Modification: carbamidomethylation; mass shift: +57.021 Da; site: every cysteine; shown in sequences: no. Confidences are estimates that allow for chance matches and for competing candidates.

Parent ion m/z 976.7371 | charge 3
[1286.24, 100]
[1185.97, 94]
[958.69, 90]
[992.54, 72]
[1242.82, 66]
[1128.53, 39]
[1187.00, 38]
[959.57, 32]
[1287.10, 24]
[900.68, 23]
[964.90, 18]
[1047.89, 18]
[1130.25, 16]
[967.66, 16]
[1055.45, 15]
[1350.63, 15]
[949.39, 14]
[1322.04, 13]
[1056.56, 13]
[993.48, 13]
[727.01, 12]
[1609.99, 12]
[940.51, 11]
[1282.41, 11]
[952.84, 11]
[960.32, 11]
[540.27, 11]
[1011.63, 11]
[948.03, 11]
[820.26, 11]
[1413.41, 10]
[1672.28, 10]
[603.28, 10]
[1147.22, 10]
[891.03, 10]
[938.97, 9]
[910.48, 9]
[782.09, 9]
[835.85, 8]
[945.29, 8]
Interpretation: NDGASIDGSQPSECGNNYELYTEDHR (90%)
Modifications: only the fixed ones | Elemental formula: C118H174N36O50S | Theoretical neutral mass: 2927.1900 Da | Matched intensity: 49% | Cleavages seen: 9 of 25 | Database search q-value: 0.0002 | Organism: Ceratopteris richardii | Neutral mass: 2927.189 Da
Ion assignments:
* 1286.24 = y22^2
* 1185.97 = y20^2
* 992.54 = y16^2
* 1242.82 = y21^2
* 1128.53 = y19^2
* 900.68 = y14^2 or y24^3
* 1322.04 = y23^2
* 540.27 = b6-H2O
* 820.26 = y6
* 938.97 = y25^3
* 835.85 = y13^2
* 945.29 = b10

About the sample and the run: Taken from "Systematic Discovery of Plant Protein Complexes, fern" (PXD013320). Origin (species): Ceratopteris richardii. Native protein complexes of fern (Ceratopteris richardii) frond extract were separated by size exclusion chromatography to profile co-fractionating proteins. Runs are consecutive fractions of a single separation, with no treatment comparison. The proteins were cleaved with trypsin. Instrument: Orbitrap Fusion. Fragment m/z values are accurate only to about 0.5.